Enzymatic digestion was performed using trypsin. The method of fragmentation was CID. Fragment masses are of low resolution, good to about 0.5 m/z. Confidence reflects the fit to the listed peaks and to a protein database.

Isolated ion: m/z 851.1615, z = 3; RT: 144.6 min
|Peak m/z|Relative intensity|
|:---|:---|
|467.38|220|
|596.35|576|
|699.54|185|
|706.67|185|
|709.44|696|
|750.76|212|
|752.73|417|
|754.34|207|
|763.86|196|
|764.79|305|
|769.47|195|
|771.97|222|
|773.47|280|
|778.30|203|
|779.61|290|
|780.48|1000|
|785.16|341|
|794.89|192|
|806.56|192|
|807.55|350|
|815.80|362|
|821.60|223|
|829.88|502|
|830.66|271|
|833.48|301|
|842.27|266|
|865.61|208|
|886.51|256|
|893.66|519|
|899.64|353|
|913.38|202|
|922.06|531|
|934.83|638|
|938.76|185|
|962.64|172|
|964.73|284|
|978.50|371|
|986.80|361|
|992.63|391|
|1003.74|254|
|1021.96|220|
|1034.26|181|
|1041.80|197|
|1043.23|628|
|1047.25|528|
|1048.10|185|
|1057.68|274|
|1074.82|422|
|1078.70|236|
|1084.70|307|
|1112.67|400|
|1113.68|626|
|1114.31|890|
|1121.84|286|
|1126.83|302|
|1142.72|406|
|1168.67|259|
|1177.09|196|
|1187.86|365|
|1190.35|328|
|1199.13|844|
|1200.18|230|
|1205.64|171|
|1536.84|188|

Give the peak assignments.
467.38 [y5]; 596.35 [y6]; 709.44 [y7]; 780.48 [y8]; 893.66 [y9]; 992.63 [y10]; 1003.74 [b9]; 1187.86 [b11]; 829.88 [b15++]; 886.51 [b16++]; 922.06 [b17++]; 978.50 [b18++]; 1043.23 [b19++]; 1078.70 [b20++]; 1114.31 [b21++]; 1142.72 [b22++]; 1199.13 [b23++]; 1057.68 [b10-NH3]; 1034.26 [b19-H2O++]; 1190.35 [b23-H2O++]

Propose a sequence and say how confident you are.
#1 K[+8.0142]VVQDQIALAINEEVLALEAAGIK[+8.0142] (secure, 99%)